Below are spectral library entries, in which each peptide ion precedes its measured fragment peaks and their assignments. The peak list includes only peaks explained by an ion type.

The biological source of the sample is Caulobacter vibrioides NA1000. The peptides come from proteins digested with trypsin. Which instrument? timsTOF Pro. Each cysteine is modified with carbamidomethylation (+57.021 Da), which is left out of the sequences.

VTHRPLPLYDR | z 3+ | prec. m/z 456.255
290.143 : 5 = y2
294.166 : 13 = internal-HR
296.168 : 5 = b5²⁺
436.180 : 6 = y3-NH3
453.212 : 16 = y3
494.283 : 6 = b4
515.291 : 19 = y8²⁺
549.265 : 8 = y4-NH3
566.289 : 32 = y4
574.817 : 7 = y9-H2O²⁺
591.335 : 6 = b5
596.831 : 4 = b10²⁺
634.348 : 39 = y10²⁺
646.322 : 6 = y5-NH3
663.341 : 30 = y5
676.426 : 8 = a6
704.415 : 7 = b6
873.482 : 18 = y7
1166.642 : 54 = y9
1267.689 : 100 = y10
Confidence in the match: very high, 99%

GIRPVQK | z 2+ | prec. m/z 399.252
257.158 : 4 = y2-H2O
258.142 : 5 = y2-NH3
299.216 : 5 = a3
309.204 : 1 = b3-H2O
310.183 : 4 = b3-NH3
325.185 : 2 = internal-PVQ
327.211 : 34 = b3
353.226 : 2 = internal-RPV
396.269 : 1 = a4
407.238 : 5 = b4-NH3
424.264 : 12 = b4
454.264 : 2 = y4-NH3
471.291 : 5 = y4
481.286 : 4 = internal-RPVQ
495.338 : 100 = a5
506.306 : 3 = b5-NH3
523.333 : 74 = b5
610.365 : 13 = y5-NH3
623.397 : 23 = a6
627.390 : 10 = y5
651.391 : 34 = b6
797.495 : 12 = precursor
Confidence in the match: very high, 98%

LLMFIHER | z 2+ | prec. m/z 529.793
227.176 : 4 = b2
277.655 : 2 = y4²⁺
304.163 : 6 = y2
351.190 : 4 = y5²⁺
358.211 : 3 = b3
398.220 : 5 = internal-FIH
407.700 : 3 = y6-H2O²⁺
441.220 : 20 = y3
505.274 : 2 = b4
520.786 : 3 = precursor-H2O²⁺
521.285 : 3 = precursor-NH3²⁺
554.303 : 26 = y4
684.346 : 4 = y5-NH3
701.370 : 59 = y5
815.388 : 5 = y6-NH3
832.408 : 100 = y6
945.501 : 13 = y7
Confidence in the match: very high, 99%